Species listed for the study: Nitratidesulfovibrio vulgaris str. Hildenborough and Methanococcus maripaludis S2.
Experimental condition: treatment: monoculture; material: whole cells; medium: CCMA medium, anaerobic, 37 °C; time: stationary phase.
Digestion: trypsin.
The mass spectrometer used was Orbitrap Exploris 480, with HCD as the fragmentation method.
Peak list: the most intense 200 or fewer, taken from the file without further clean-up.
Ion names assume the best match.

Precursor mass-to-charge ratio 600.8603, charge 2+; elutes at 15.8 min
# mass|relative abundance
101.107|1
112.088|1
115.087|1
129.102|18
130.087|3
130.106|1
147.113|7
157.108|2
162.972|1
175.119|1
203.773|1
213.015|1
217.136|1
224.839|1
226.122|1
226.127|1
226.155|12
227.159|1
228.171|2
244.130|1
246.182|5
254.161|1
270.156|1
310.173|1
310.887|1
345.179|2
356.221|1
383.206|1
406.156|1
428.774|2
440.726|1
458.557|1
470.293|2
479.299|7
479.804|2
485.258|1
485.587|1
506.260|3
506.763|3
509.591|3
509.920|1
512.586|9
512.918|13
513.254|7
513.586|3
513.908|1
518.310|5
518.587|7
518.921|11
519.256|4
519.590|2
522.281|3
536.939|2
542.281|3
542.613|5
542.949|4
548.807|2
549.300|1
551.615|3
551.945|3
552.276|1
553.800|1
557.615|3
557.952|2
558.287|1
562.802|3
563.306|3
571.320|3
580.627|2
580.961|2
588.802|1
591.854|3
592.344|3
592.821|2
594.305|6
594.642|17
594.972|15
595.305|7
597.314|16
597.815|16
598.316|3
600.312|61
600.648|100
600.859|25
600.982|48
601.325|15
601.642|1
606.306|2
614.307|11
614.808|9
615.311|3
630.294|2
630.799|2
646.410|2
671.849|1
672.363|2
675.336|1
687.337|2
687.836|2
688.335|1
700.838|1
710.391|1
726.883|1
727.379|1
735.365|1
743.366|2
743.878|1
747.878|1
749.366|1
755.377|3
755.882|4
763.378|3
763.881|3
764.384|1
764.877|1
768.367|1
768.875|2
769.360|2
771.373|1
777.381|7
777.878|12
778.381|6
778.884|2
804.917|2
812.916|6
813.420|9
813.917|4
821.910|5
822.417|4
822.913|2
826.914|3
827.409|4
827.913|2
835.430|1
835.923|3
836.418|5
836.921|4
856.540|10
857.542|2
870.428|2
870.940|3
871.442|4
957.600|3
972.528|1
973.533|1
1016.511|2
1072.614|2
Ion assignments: 175.12 [y1] | 518.31 [y4] | 646.41 [y5] | 856.54 [y7] | 428.77 [y7^2] | 957.60 [y8] | 479.30 [y8^2] | 1072.61 [y9] | 244.13 [b2] | 345.18 [b3] | 157.11 [y1-H2O] | 470.29 [y8-H2O^2] | 226.12 [b2-H2O] | 101.11 [a1] | 591.85 [precursor-H2O^2] | 592.34 [precursor-NH3^2] | 600.86 [precursor^2] | 112.09 [R-NH3 immonium] | 479.80 [y8^2 13C] | 857.54 [y7 13C]
Peptide: KDTPIKPVFR
Confidence: low
Runners-up: KDTPLKPVFR (very low)
Observed mass: 1199.706 Da